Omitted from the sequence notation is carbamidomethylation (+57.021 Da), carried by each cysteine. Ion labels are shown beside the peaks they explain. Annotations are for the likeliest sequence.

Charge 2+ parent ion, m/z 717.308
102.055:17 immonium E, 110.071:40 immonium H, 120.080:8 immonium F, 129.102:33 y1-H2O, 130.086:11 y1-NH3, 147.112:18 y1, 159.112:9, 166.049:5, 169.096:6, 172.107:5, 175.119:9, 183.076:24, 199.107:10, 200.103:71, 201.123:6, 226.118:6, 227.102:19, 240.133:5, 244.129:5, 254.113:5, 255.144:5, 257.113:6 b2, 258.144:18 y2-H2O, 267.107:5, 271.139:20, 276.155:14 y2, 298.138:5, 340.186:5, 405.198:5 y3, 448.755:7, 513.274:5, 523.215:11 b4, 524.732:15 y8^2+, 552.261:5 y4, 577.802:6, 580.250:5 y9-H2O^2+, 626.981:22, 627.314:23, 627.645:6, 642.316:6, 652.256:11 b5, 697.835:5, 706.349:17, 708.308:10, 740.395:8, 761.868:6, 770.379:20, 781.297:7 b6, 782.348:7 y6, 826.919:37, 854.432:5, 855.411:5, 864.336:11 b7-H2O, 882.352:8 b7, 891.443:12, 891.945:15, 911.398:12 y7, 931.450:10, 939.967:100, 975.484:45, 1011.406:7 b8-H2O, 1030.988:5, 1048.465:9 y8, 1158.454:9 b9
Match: (fo)-VEEHEETFEEK
Probability correct: 75%
Next best: none

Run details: Organisms in this study: Mus musculus and Rattus norvegicus. The sample: material: brain membrane fraction; treatment: none (input membranes); method: Q Exactive HF-X, HCD top25. Digestion protease: trypsin. Frag. method: HCD.